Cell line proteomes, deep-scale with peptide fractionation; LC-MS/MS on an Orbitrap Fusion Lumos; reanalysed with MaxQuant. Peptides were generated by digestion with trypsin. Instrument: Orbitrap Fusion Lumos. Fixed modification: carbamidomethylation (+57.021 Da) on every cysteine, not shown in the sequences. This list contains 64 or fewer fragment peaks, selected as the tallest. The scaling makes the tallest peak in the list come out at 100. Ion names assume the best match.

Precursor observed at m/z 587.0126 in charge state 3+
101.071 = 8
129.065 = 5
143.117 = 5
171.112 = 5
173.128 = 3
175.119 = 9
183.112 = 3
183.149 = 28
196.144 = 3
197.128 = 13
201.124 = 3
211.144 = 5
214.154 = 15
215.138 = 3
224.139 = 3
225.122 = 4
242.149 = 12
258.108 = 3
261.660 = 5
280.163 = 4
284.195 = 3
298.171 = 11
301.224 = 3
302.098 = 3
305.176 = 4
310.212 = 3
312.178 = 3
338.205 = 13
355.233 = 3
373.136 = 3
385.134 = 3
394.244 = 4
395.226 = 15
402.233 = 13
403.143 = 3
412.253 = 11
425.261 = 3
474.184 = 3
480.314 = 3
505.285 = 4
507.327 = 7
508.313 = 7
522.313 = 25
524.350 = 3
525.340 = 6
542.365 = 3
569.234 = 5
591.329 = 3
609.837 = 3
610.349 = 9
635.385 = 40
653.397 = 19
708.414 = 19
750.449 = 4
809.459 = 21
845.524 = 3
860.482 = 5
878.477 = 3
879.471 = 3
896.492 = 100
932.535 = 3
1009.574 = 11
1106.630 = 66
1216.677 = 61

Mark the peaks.
896.492 → y8+
1106.630 → y10+
1216.677 → y11-H2O+
635.385 → b6-H2O+
183.149 → int PI-CO
522.313 → y4+
809.459 → y7+
653.397 → b6+
708.414 → y6+
395.226 → b4-NH3+
214.154 → a2+
338.205 → b3-NH3+
242.149 → b2+
412.253 → b4+
1009.574 → y9+
175.119 → y1+
101.071 → a1+
507.327 → b5-H2O+
508.313 → b5-NH3+
525.340 → b5+
171.112 → int LG
211.144 → int PI
143.117 → int LG-CO
261.660 → y4++
394.244 → b4-H2O+
225.122 → b2-NH3+
750.449 → b7+
305.176 → y5++
425.261 → y3+
879.471 → y8-NH3+
355.233 → b3+
224.139 → b2-H2O+
312.178 → y2+
878.477 → y8-H2O+
201.124 → int IS
591.329 → y5-H2O+
284.195 → int LLG
845.524 → b8-H2O+
183.112 → int IS-H2O
173.128 → int IS-CO

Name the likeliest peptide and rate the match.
{"QLLGLQPISTVSPLHR": 0.99}